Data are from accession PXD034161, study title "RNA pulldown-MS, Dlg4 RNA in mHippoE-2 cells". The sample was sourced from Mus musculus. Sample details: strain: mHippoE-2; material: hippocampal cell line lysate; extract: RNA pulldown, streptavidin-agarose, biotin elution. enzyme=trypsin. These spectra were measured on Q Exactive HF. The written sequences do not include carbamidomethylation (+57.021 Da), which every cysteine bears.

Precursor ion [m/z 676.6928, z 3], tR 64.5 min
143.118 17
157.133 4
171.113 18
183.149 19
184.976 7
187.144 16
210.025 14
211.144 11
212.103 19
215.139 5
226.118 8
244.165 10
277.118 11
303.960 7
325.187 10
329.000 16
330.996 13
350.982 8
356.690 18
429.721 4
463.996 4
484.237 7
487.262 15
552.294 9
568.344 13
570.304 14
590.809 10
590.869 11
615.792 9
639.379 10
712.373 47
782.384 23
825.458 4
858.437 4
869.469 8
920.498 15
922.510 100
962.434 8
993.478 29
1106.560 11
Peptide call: IFHTAPDPNIPLPQPQSR
P(correct): 0.90
Other contenders: none close
Calculated mass: 2027.0589 Da
Precursor error: -1.1 ppm
Explained intensity: 58%
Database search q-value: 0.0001
Protein match: Rho GTPase-activating protein 42 (Arhgap42, B2RQE8)
Species: Mus musculus
Assigned peaks: 922.510 = y8, 712.373 = y6, 993.478 = b9, 782.384 = b7, 183.149 = int(IP-CO), 212.103 = int(PN), 356.690 = y6^2, 487.262 = y4, 570.304 = b5, 1106.560 = b10, 211.144 = int(IP), 325.187 = int(PNI), 552.294 = b5-H2O, 226.118 = int(PQ), 825.458 = y7